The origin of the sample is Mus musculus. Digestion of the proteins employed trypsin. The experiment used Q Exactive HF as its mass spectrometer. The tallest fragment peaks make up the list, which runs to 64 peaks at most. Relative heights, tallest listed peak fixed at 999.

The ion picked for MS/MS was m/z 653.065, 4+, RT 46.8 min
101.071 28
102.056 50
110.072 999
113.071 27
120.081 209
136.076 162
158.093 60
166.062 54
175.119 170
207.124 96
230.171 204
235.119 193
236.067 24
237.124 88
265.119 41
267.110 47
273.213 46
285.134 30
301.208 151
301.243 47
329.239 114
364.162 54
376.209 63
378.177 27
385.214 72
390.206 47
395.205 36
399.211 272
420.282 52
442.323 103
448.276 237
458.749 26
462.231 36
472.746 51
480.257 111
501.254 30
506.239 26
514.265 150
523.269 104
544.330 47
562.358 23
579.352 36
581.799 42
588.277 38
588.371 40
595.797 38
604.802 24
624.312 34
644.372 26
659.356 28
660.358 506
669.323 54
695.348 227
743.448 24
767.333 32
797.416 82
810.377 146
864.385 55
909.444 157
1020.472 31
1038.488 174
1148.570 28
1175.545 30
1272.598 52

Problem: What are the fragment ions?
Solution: 110.07: imm(H) | 660.36: b4 | 399.21: b5^2 | 448.28: b2 | 695.35: y6 | 120.08: imm(F) | 230.17: whole tag | 235.12: int PH | 1038.49: y9 | 175.12: y1 | 136.08: imm(Y) | 909.44: y8 | 301.21: b1 | 514.27: b7-H2O^2 | 810.38: y7 | 523.27: y4 | 207.12: int PH-CO | 237.12: int TY-CO | 797.42: b5 | 158.09: y1-NH3 | 669.32: b9^2 | 364.16: int EPH | 420.28: a2 | 1272.60: y11 | 472.75: b6^2 | 102.06: imm(E) | 390.21: b5-H2O^2 | 267.11: int HE | 273.21: a1 | 265.12: int TY | 588.28: y10^2 | 595.80: b8-H2O^2 | 395.21: y3 | 624.31: y5 | 1020.47: y9-H2O | 1175.55: y10 | 285.13: int HF | 101.07: imm(Q) | 378.18: y3-NH3 | 506.24: y4-NH3 | 604.80: b8^2

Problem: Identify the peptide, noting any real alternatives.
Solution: [+229.1629]-AFPDHFTYEPHEVDATQGYR 0.99

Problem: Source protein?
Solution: Glycogen [starch] synthase, muscle (Gys1, Q9Z1E4), residues 616 to 635.

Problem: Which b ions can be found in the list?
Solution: b1, b2, b4, b5, b6, b8 and b9.

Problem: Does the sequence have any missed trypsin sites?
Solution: Zero missed sites.

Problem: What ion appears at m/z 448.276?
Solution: Ion b2 is the peak at m/z 448.276: the first 2 residues (AF), charge 1+.